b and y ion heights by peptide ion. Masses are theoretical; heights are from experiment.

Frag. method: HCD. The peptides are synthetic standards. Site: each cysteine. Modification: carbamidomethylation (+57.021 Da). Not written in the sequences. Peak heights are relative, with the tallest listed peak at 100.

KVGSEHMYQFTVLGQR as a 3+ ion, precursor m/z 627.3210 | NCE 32
175.119	18	y1
228.171	6	b2
303.178	4	y2
319.666	37	b6++
360.199	58	y3
372.224	1	b4
385.187	21	b7++
466.718	20	b8++
473.283	90	y4
501.267	9	b5
530.748	46	b9++
572.352	64	y5
604.282	17	b10++
638.326	52	b6
654.806	14	b11++
673.399	99	y6
690.348	17	y11++
704.340	5	b12++
754.869	2	y12++
760.882	1	b13++
769.366	26	b7
798.385	2	y13++
820.468	100	y7
826.896	43	y14++
876.430	28	y15++
932.429	22	b8
948.526	47	y8
1060.488	13	b9
1111.589	40	y9
1207.556	3	b10
1242.630	17	y10
1308.604	1	b11
1379.689	3	y11

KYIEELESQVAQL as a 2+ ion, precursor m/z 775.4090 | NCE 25
132.102	3	y1
260.160	100	y2
292.166	3	b2
331.198	58	y3
405.250	18	b3
430.266	14	y4
453.234	8	b7++
496.750	7	b8++
534.292	16	b4
558.325	7	y5
560.780	41	b9++
610.314	72	b10++
645.357	17	y6
645.832	47	b11++
663.335	24	b5
709.862	29	b12++
774.399	8	y7
776.419	36	b6
887.483	7	y8
905.461	46	b7
992.494	15	b8
1016.526	3	y9
1120.552	75	b9
1145.568	2	y10
1219.620	74	b10
1290.658	74	b11
1418.716	2	b12

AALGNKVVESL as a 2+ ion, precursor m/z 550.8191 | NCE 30
132.102	51	y1
143.081	27	b2
219.134	100	y2
256.166	10	b3
313.187	4	b4
348.177	10	y3
427.230	5	b5
441.756	4	b9++
447.245	3	y4
479.782	8	y9++
546.313	2	y5
555.325	8	b6
654.393	29	b7
674.408	4	y6
753.462	28	b8
788.451	9	y7
845.473	45	y8
882.504	33	b9
958.557	18	y9
969.536	13	b10
1029.594	1	y10

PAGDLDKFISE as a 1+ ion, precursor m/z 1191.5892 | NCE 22
454.230	5	b5
569.257	10	b6
623.340	14	y5
697.352	44	b7
738.367	8	y6
844.420	42	b8
851.451	6	y7
957.504	100	b9
1023.499	10	y9
1044.536	45	b10

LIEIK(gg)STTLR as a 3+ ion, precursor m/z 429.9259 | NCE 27
175.119	12	y1
227.175	35	b2
288.203	11	y2
356.218	21	b3
389.251	28	y3
410.238	32	y6++
466.780	22	y7++
469.302	3	b4
490.298	33	y4
531.301	12	y8++
577.330	100	y5
587.843	14	y9++
819.468	24	y6
932.552	7	y7
1061.595	2	y8

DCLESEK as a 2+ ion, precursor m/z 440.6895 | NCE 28
147.113	15	y1
276.065	47	b2
276.155	3	y2
363.187	28	y3
383.176	16	y6++
389.149	3	b3
492.230	47	y4
605.314	100	y5
765.345	3	y6

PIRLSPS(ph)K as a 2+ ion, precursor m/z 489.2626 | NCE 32
147.113	7	y1
211.144	5	b2
284.184	11	b5++
332.711	8	b6++
367.245	13	b3
480.329	9	b4
567.361	100	b5
664.414	6	b6